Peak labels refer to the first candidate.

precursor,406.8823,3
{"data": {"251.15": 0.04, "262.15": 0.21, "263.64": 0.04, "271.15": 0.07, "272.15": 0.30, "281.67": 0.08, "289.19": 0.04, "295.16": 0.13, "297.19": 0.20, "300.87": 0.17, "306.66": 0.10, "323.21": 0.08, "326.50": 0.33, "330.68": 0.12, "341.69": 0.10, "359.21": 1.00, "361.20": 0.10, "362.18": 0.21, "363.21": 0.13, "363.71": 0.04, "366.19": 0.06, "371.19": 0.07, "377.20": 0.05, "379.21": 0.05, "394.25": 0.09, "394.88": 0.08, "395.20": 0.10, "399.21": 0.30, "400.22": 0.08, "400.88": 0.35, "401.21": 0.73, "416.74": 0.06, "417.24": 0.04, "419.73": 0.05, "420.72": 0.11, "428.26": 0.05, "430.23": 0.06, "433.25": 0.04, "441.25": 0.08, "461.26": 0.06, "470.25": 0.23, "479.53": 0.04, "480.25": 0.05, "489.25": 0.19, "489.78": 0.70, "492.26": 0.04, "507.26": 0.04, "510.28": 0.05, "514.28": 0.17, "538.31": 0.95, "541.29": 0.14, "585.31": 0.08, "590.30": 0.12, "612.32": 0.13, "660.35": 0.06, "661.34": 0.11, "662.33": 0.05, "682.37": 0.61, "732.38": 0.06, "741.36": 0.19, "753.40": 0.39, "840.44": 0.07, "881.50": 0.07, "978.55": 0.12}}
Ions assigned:
ion	m/z
y2+ +SR	262.15
y3+ +H	399.21
y4+ +A	470.25
y5+ +A	541.29
y5++	271.15
y6+ +A	612.32
y6++	306.66
y7+ +E	741.36
y7++	371.19
y8+ +V	840.44
y8++	420.72
y9++ +H	489.25
y9+++	326.50
b3+ +QLH	379.21
y9-H2O++	480.25
b3-H2O+	361.20
b3-NH3+	362.18
b4-NH3+	461.26
b5-NH3+	590.30
b5-H2O++	295.16
b6-H2O+	660.35
b6-NH3+	661.34
b6-H2O++	330.68
b7-NH3+	732.38
b7-H2O++	366.19
precursor-H2O+++	400.88
precursor-NH3+++	401.21
Putative peptide: QLHVEAAAHSR, 99%
Elemental formula: C51H83N19O16
Calculated mass: 1217.6265 Da
Mass error: -1.2 ppm
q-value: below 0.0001
Measured neutral mass: 1217.625 Da

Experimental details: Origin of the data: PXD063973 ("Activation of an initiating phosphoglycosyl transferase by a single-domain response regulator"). Source species: Myxococcus xanthus DK 1622. The sample: strain: DK1622 background; material: cells. Proteolytic enzyme: trypsin. Fragment spectra were generated by HCD and measured on Orbitrap Exploris 480.